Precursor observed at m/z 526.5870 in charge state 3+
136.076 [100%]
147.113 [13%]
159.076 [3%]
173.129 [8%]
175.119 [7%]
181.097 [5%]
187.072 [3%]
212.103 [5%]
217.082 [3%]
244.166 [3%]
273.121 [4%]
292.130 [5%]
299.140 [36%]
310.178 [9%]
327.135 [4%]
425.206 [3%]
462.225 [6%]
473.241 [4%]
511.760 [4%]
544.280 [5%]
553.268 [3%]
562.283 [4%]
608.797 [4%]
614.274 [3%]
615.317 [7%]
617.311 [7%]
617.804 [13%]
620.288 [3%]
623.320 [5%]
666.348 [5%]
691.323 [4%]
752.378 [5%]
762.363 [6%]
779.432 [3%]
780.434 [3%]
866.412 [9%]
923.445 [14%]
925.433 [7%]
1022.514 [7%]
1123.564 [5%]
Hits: {"YYQTVGNHAAYYK": "almost certain"}
Elemental formula: C74H100N18O21
Precursor mass error: +5.1 ppm
Intensity explained: 76%
Bonds covered: 11 of 12
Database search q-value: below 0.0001
From protein: 26S proteasome non-ATPase regulatory subunit 13 (PSMD13, A0A6J2BRD9)
Order not fixed by the main ion series: none
Peaks accounted for: 147.113 y1, 310.178 y2, 473.241 y3, 544.280 y4, 615.317 y5, 752.378 y6, 866.412 y7, 923.445 y8, 462.225 y8^2, 1022.514 y9, 511.760 y9^2, 1123.564 y10, 562.283 y10^2, 327.135 b2, 553.268 b10^2, 425.206 y7-NH3^2, 617.311 y11-H2O^2, 617.804 y11-NH3^2, 299.140 a2, 292.130 internal-YQ, 136.076 Y immonium

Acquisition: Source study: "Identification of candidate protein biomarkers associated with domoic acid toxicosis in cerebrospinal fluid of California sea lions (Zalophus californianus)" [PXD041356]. Material from Zalophus californianus was analysed. Conditions of this sample: material: cerebrospinal fluid; setting: stranded animals in rehabilitation, collected post-mortem. Cleavage enzyme: trypsin. The measurements were made on Orbitrap Fusion Lumos.